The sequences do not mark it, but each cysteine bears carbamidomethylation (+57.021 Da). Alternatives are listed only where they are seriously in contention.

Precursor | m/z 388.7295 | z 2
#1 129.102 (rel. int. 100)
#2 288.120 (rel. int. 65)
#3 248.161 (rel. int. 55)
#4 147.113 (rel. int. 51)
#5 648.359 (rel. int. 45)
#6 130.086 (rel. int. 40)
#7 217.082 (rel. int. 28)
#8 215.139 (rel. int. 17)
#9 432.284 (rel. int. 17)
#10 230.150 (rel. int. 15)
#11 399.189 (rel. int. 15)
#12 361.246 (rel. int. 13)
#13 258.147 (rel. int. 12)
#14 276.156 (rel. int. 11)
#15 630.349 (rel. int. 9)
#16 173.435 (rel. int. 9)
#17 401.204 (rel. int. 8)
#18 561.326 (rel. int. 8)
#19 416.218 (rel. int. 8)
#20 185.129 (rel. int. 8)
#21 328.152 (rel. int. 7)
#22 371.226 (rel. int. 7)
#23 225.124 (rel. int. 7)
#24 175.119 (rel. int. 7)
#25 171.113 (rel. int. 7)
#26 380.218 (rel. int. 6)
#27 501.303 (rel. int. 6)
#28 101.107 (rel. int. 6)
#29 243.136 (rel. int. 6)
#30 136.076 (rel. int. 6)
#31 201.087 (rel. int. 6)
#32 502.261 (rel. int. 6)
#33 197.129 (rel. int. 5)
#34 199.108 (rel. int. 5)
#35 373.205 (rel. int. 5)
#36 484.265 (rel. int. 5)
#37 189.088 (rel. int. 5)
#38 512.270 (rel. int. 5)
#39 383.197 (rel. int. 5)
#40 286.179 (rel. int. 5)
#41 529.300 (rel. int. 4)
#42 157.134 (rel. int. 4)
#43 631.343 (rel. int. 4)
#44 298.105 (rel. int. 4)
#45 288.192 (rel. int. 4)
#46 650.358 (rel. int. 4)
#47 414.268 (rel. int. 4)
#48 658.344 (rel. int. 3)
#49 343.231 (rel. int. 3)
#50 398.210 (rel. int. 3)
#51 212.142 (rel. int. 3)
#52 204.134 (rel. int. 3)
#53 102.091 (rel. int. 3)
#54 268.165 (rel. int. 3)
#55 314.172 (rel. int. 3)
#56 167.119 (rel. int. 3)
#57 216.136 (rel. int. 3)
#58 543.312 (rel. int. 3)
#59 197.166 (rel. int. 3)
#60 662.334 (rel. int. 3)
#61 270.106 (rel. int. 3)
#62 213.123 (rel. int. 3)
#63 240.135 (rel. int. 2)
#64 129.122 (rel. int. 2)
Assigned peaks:
mz,ion
101.107,a1
129.102,y1-H2O
130.086,y1-NH3
147.113,y1
157.134,AL-CO internal
185.129,AL internal
189.088,SE-CO internal
197.129,LT-H2O internal
199.108,b2-NH3
201.087,EA internal
215.139,LT internal
216.136,b2
217.082,SE internal
230.150,y2-H2O
248.161,y2
268.165,ALT-H2O internal
286.179,ALT internal
288.120,SEA internal
314.172,EAL internal
328.152,b3-NH3
361.246,y3
380.218,p-NH3^2
399.189,b4-NH3
401.204,SEAL internal
414.268,y4-H2O
416.218,b4
432.284,y4
501.303,a5
512.270,b5-NH3
529.300,b5
543.312,y5-H2O
561.326,y5
630.349,b6
648.359,y6
Peptide matches:
* KSEALTK, probability 0.99
Modifications: none; Elemental formula: C33H61N9O12; Mass error: +0.6 ppm; Backbone bonds with an ion: 6 of 6; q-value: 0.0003; Protein: Lipoprotein (HMPREF0397_1166, D5RD81); Residues: 408-414; Species: Fusobacterium nucleatum; Neutral mass: 775.444 Da; Order not fixed by the main ion series: none

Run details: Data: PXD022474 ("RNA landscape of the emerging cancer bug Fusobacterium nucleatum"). Sample: Fusobacterium nucleatum subsp. nucleatum ATCC 23726. Recorded for this sample: strain: ATCC 23726. The protease used was trypsin. Fragmentation was carried out by HCD, with Orbitrap Fusion as the instrument.